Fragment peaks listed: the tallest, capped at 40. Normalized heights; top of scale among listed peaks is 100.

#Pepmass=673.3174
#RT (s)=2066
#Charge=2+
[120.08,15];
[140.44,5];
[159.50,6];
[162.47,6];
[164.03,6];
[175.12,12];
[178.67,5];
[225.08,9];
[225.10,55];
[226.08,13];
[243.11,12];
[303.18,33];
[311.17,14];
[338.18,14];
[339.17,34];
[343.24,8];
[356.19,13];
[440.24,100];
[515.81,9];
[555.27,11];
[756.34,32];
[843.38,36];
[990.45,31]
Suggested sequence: QNLFSNSDHQR
Chance of being right: 99%
Calculated monoisotopic mass: 1344.6171 Da
Bond coverage: 8 of 10
Taxon: Homo sapiens
Precursor neutral mass: 1344.620 Da
Stretches of unproven order: Q1-N2, N6-S7
Matched peaks: 175.12 -> y1 +R; 303.18 -> y2 +Q; 440.24 -> y3 +H; 555.27 -> y4 +D; 756.34 -> y6 +NS; 843.38 -> y7 +S; 990.45 -> y8 +F; 243.11 -> b2 +QN; 356.19 -> b3 +L; 225.10 -> b2-18; 226.08 -> b2-17; 338.18 -> b3-18; 339.17 -> b3-17; 120.08 -> imm. F

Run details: The sample originates from Homo sapiens. MS2 fragmentation method: HCD.